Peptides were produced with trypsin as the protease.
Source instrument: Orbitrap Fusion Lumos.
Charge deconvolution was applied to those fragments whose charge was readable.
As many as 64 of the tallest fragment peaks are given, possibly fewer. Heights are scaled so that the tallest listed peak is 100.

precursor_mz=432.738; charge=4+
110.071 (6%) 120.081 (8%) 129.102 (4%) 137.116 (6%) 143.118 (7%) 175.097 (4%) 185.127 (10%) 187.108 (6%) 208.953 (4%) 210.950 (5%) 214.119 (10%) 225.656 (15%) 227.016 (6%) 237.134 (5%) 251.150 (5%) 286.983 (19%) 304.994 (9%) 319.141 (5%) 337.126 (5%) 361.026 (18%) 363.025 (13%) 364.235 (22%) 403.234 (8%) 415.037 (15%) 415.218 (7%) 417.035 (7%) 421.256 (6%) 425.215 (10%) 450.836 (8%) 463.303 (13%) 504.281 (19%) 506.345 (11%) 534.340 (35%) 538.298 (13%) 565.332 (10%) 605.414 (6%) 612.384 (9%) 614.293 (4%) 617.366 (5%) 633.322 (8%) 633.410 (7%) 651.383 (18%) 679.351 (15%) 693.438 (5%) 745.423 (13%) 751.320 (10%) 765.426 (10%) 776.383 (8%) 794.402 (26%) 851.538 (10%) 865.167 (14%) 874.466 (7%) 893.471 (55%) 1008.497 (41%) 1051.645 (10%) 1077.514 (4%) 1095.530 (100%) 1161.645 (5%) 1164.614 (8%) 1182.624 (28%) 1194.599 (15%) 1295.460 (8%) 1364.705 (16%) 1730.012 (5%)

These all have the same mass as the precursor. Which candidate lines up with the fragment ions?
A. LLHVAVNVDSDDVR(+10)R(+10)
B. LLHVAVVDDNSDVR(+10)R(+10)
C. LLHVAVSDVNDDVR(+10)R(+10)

C, that is, LLHVAVSDVNDDVR(+10)R(+10). Number of matched b and y ions: 11 for A, 11 for B and 14 for C.

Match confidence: 99%
Explained peaks: y1 = 185.13, y3++ = 225.66, y4 = 565.33, y6 = 794.40, y7 = 893.47, y8 = 1008.50, y9 = 1095.53, y10 = 1194.60, y11++ = 633.32, y12 = 1364.71, b3 = 364.24, b4 = 463.30, b5 = 534.34, b6 = 633.41, y9-H2O = 1077.51, a5 = 506.35, a6 = 605.41, int(VS) = 187.11, int(VN) = 214.12, int(HV) = 237.13, int(LH) = 251.15, int(LHVA) = 421.26, Imm-H = 110.07